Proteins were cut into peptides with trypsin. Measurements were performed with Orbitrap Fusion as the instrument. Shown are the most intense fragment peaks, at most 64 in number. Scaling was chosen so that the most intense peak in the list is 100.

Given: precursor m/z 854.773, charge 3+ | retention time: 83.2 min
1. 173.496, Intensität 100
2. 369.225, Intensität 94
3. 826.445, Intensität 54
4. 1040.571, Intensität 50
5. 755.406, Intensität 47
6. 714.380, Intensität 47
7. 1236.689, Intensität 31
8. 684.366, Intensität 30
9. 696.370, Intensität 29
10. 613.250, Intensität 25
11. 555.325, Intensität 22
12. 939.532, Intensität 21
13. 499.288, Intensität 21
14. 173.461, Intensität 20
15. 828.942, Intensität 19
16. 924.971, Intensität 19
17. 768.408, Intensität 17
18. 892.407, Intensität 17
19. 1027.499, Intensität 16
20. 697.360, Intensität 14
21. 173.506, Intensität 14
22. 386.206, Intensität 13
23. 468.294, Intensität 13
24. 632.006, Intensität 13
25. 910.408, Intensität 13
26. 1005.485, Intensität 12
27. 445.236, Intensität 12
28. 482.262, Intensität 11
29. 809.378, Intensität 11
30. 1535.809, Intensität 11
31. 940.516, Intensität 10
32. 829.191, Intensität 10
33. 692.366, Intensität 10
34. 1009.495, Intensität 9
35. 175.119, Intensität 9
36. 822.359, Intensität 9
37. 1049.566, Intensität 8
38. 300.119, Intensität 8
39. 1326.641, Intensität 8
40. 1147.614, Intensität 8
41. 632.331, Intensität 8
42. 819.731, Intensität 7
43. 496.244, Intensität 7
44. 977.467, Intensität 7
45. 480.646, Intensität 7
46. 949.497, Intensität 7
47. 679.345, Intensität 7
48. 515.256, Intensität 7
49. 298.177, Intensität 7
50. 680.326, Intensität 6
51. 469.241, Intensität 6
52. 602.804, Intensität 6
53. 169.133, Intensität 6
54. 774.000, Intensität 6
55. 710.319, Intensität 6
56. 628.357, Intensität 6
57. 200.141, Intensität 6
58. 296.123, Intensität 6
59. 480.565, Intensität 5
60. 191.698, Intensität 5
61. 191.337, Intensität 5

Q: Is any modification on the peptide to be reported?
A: None to report.

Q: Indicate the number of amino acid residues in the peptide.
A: Residue count: 25.

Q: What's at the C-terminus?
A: That is arginine (R).

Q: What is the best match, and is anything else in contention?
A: TAVNISQPSEPSDPVTIAAESVPPR
Certainty: 99%

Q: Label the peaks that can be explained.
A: 175.119 = y1; 298.177 = PVT internal; 300.119 = PSD internal; 369.225 = y3; 386.206 = b4; 468.294 = y4; 482.262 = b5-NH3; 496.244 = PSDPV internal; 499.288 = b5; 555.325 = y5; 613.250 = PSEPSD internal; 684.366 = y6; 696.370 = b7-H2O; 697.360 = b7-NH3; 714.380 = b7; 755.406 = y7; 768.408 = y15 2+; 826.445 = y8; 924.971 = y18 2+; 939.532 = y9; 1009.495 = b10-H2O; 1027.499 = b10; 1040.571 = y10; 1236.689 = y12; 1535.809 = y15

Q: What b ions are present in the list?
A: b4, b5, b7 and b10.